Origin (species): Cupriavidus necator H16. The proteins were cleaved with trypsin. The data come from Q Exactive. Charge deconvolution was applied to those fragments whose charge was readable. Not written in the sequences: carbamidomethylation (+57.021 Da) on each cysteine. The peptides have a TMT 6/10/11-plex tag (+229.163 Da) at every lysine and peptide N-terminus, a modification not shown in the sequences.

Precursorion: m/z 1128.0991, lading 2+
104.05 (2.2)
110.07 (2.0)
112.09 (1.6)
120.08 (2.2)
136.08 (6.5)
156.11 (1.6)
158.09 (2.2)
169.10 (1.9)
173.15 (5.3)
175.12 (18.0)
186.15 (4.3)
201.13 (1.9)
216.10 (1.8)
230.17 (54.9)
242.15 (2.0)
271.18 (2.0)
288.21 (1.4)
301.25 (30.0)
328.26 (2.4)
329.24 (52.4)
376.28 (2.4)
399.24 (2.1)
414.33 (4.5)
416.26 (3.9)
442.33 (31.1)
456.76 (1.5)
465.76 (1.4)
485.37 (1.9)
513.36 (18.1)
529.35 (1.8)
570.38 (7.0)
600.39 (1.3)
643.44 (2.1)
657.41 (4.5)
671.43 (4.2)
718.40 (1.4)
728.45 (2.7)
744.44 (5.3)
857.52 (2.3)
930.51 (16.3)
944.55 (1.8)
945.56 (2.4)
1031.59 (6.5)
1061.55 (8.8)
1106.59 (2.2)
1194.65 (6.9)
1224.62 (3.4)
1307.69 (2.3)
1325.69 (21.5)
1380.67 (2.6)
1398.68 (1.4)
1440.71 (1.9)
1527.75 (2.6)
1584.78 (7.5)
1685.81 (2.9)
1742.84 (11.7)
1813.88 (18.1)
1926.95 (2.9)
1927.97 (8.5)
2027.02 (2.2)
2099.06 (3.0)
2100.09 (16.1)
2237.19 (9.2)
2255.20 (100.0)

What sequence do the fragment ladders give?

The 2+ precursor at m/z 1128.0991 corresponds to a neutral mass of 2254.184 Da.

y series, C-terminal residue first, counted from water plus a proton (19.018):
y1 175.12: +156.10 = R
y2 288.21: +113.09 = L/I
y? 416.26: +128.05 = tentatively Q, or A + G, order unknown
y? 529.35: +113.09 = L/I
y? 600.39: +71.04 = A
y? 657.41: +57.02 = G
y? 744.44: +87.03 = S
y? 857.52: +113.08 = L/I
y? 944.55: +87.03 = S
y? 1031.59: +87.04 = S
y? 1194.65: +163.06 = Y
y? 1325.69: +131.04 = M
y? 1440.71: +115.02 = D
y? 1527.75: +87.04 = S
y? 1584.78: +57.03 = G
y? 1685.81: +101.03 = T
y? 1742.84: +57.03 = G
y? 1813.88: +71.04 = A
y? 1926.95: +113.07 = L/I
Beyond the last y ion, up to the whole peptide (MH+): 328.24 = V with the terminal +229.16

b ions: N-terminus first, starting mass one proton (1.007):
b1 329.24: +328.23 = V with the terminal +229.16
b2 442.33: +113.09 = L/I
b3 513.36: +71.03 = A
b4 570.38: +57.02 = G
b5 671.43: +101.05 = T
b6 728.45: +57.02 = G
b8 930.51: +202.06 = tentatively A + M, or D + S, order unknown
b9 1061.55: +131.04 = M
b10 1224.62: +163.07 = Y
b12 1398.68: +174.06 = tentatively S + S

Partial sequence: VLAGTGSDMYSSLSGAL{128.05}LR. L is written for L/I.

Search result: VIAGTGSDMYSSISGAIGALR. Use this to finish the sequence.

128.05 = GA (calculated 128.059)
Total: 2254.183 Da calculated, 2254.184 Da from the precursor.

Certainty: high, 99%
Labelled peaks:
104.05,imm. M
112.09,imm. R-17
136.08,imm. Y
158.09,y_1-17
175.12,y_1
201.13,internal SI
216.10,internal GTG
230.17,intact tag
242.15,internal IAG
271.18,y_2-17
288.21,y_2
301.25,a_1
329.24,b_1
399.24,y_4-17
414.33,a_2
416.26,y_4
442.33,b_2
485.37,a_3
513.36,b_3
529.35,y_5
570.38,b_4
600.39,y_6
643.44,a_5
657.41,y_7
671.43,b_5
728.45,b_6
744.44,y_8
857.52,y_9
930.51,b_8
944.55,y_10
1031.59,y_11
1061.55,b_9
1194.65,y_12
1224.62,b_10
1307.69,y_13-18
1325.69,y_13
1380.67,b_12-18
1398.68,b_12
1440.71,y_14
1527.75,y_15
1584.78,y_16
1685.81,y_17
1742.84,y_18
1813.88,y_19
1926.95,y_20
2255.20,p